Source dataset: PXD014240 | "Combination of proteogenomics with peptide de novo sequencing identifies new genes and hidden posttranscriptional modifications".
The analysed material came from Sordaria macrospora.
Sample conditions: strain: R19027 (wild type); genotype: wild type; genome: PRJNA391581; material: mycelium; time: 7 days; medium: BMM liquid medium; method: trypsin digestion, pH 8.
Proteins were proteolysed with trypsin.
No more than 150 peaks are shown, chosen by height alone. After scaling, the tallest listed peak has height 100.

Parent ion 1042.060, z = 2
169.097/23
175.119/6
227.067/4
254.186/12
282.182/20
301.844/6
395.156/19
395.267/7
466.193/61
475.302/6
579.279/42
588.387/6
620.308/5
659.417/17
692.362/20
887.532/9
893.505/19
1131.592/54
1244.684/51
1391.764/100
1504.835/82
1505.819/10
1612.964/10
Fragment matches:
  175.119 y1
  475.302 y4
  588.387 y5
  659.417 y6
  887.532 y8
  1131.592 y10
  1244.684 y11
  1391.764 y12
  1504.835 y13
  893.505 y16^2
  227.067 b2
  395.156 b4
  466.193 b5
  579.279 b6
  692.362 b7
  169.097 int. AP
  282.182 int. PAI
  395.267 int. PAII
Top hit: EN[Ammonia-loss]APAIIFIDEIDAIATKR, probability 0.70 / none of these, probability 0.30
Observed mass: 2082.105 Da